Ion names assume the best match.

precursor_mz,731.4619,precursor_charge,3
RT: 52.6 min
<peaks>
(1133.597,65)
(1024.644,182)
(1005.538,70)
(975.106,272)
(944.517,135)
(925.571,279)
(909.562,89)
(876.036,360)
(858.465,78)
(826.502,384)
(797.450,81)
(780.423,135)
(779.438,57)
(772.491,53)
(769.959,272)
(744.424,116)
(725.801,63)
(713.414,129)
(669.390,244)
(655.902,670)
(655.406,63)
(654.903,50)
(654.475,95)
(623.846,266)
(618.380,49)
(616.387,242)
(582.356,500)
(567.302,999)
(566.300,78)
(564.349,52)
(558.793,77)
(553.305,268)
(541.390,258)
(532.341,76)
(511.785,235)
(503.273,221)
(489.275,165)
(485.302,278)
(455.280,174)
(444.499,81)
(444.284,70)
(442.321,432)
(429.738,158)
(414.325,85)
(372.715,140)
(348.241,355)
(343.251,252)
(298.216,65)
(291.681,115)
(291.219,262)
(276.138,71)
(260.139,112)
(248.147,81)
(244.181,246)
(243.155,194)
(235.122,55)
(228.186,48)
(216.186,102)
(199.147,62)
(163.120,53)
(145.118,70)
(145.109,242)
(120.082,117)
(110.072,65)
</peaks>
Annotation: {"y1": 291.219, "y4": 616.387, "y5": 772.491, "y6²⁺": 455.280, "y8²⁺": 655.902, "y9²⁺": 713.414, "y10²⁺": 769.959, "y11²⁺": 826.502, "y12²⁺": 876.036, "y13²⁺": 925.571, "y14²⁺": 975.106, "b1": 244.181, "b2": 343.251, "b3": 442.321, "b4": 541.390, "b5": 654.475, "a1": 216.186, "a3": 414.325, "int. VV": 199.147, "int. VVV": 298.216, "imm H": 110.072}
Proposed peptides:
#1 [iTRAQ4plex]-VVVVILDK[iTRAQ4plex]EHRPVEK[iTRAQ4plex] - 90%
Modified residues: an iTRAQ 4-plex tag on the N-terminus, an iTRAQ 4-plex tag on K8 and an iTRAQ 4-plex tag on K15
Explained intensity: 42%
Backbone bonds with an ion: 11 of 14
Protein: Mitotic spindle assembly checkpoint protein MAD2B (MAD2L2, Q9UI95)
Protein positions: 83-97
Taxon: Homo sapiens
Neutral mass: 2191.364 Da
Residues the ladder does not order: K8-E9, P12-E14

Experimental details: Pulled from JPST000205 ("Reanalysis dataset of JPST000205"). The sample material stems from Homo sapiens. Digestion protease: trypsin. Instrument of acquisition: LTQ Orbitrap Velos.